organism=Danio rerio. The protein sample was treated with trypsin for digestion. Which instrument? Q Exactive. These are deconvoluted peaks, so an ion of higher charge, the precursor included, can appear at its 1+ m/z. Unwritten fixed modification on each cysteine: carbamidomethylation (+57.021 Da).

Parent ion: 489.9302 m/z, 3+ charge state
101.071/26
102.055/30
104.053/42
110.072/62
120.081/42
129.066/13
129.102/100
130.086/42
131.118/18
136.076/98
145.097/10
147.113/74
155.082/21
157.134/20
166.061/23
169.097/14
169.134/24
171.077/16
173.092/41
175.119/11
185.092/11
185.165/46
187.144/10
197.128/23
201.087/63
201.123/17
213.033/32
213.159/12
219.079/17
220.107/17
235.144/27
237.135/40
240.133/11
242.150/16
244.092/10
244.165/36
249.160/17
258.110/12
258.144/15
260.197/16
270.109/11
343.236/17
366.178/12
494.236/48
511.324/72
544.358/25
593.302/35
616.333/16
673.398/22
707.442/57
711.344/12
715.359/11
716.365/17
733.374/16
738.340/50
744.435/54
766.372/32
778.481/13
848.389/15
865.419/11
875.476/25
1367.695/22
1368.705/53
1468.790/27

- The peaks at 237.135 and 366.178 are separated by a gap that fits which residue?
  That is a gap of 129.043, so it matches glutamate (E) (residue mass 129.043).

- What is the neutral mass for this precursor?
  Evaluating 3 × (m/z − 1.00728) gives 1466.769 Da.

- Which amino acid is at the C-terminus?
  Lysine, written K.

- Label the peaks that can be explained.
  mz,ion
147.113,y1 +K
544.358,y4 +IRQ
673.398,y5 +E
744.435,y6 +A
875.476,y7 +M
616.333,y10²⁺ +EQV
1368.705,y11 +H
237.135,b2 +VH
366.178,b3 +E
494.236,b4 +Q
593.302,b5 +V
129.102,y1-H2O
130.086,y1-NH3
258.144,y2-NH3
101.071,Q immonium
102.055,E immonium
104.053,M immonium
110.072,H immonium

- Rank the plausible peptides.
  VHEQVMAEIRQK (near certain)

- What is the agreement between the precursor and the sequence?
  The error is +1.6 ppm, given a calculated m/z of 489.9294.

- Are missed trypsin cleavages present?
  1 in total, after R10.

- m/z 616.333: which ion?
  It is y10²⁺ at m/z 616.333: the last 10 residues (EQVMAEIRQK), charge 2+.

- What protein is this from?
  Myosin-9 isoform X1 (myh9b, A0AC58J082), residues 1185 to 1196.